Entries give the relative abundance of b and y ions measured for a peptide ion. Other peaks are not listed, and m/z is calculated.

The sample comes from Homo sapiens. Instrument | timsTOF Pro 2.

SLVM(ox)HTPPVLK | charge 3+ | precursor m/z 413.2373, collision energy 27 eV
260.1969,581 (y2)
359.2653,612 (y3)
396.2423,999 (y7++)
456.3181,664 (y4)
469.7600,832 (y8++)
519.2943,444 (y9++)
546.2995,312 (b10++)
553.3708,568 (y5)
654.4185,585 (y6)
685.3338,392 (b6)
791.4774,198 (y7)